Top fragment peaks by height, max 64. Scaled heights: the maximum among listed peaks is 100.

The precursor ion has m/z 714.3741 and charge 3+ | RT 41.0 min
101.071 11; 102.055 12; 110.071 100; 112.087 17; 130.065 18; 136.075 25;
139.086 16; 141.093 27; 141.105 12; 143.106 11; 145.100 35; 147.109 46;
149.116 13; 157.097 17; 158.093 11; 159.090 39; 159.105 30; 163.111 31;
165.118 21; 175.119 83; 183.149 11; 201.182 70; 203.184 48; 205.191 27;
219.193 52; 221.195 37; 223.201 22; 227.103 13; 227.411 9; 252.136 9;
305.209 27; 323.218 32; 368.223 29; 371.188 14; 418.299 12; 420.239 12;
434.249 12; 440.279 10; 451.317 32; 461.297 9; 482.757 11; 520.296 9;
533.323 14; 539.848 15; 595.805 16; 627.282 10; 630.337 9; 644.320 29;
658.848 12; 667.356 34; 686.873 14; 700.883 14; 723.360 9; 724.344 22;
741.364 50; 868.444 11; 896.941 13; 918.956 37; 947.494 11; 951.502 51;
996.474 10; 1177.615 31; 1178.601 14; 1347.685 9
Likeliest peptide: [+304.2054]-TTWDRPEPLPPGWER [almost certain]
PTMs: an iTRAQ 8-plex tag on the N-terminus
Chemical formula: C91[13C]7H145N26[15N]O27
Calculated mass: 2140.1008 Da
Error: -0.2 ppm
Explained intensity: 33%
Bond coverage: 7 of 14
Measured neutral mass: 2140.100 Da
Ion assignments: 175.119 = y1, 644.320 = y5, 741.364 = y6, 371.188 = y6²⁺, 951.502 = y8, 1177.615 = y10, 667.356 = y11²⁺, 868.444 = y14²⁺, 482.757 = b5²⁺, 595.805 = b7²⁺, 700.883 = b9²⁺, 158.093 = y1-NH3, 627.282 = y5-NH3, 723.360 = y6-H2O, 724.344 = y6-NH3, 658.848 = y11-NH3²⁺, 947.494 = b5-NH3, 252.136 = PPG internal, 102.055 = Imm-E, 112.087 = Imm-R-NH3, 159.090 = Imm-W

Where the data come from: Sample source (organism): Capra hircus. The sample: strain: Anhui white goat; material: ovary; itraq mix: prepubertal and pubertal ovaries. Digestion enzyme: trypsin. Which instrument? Q Exactive HF.